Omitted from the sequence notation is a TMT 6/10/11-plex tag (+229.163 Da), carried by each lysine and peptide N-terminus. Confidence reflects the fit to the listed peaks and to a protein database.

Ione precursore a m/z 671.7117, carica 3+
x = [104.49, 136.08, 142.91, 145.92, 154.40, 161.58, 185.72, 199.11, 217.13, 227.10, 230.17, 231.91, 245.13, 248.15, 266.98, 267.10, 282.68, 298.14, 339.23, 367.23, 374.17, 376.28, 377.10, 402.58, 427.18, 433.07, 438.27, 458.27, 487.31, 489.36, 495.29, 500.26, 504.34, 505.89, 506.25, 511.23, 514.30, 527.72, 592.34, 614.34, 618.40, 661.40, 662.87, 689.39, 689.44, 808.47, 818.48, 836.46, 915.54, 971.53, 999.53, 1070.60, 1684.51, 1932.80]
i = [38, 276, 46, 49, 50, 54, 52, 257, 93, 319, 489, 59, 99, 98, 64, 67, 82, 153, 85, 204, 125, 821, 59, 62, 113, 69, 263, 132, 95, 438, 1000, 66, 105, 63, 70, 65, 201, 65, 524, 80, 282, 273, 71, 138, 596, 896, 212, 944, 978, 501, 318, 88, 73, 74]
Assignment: HAGPPFYVPEAEIK, 99%
Mods: only the fixed ones
Calculated mass: 2012.1137 Da
Precursor error: -0.2 ppm
Backbone bonds with an ion: 13 of 13
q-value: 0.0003
Protein: Thiopurine S-methyltransferase (TPMT, Q8HX86)
Measured neutral mass: 2012.113 Da
Stretches of unproven order: none
Fragment ions: 495.29 (b3), 915.54 (y6), 836.46 (b6), 808.47 (a6), 376.28 (y1), 689.44 (y4), 592.34 (b4), 971.53 (a7), 230.17 (cleaved tag), 489.36 (y2), 227.10 (PE internal), 999.53 (b7), 618.40 (y3), 136.08 (imm(Y)), 661.40 (a5), 438.27 (b2), 199.11 (PE-CO internal), 818.48 (y5), 367.23 (b1), 298.14 (PEA internal), 689.39 (b5), 458.27 (y6²⁺), 427.18 (PEAE internal), 245.13 (PF internal), 248.15 (b3²⁺), 217.13 (PF-CO internal), 339.23 (a1), 662.87 (y9²⁺), 500.26 (b7²⁺)

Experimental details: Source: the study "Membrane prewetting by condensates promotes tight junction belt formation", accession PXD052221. Sample from Canis lupus familiaris. APEX2 biotin-phenol labelling, SP3 digestion with trypsin, TMT10plex labelling, high-pH fractionation into 6 fractions, nanoLC on Orbitrap Fusion Lumos, data-dependent acquisition. Recorded for this sample: strain: MDCK-II. Digestion of the proteins employed trypsin. The instrument used was Orbitrap Fusion Lumos.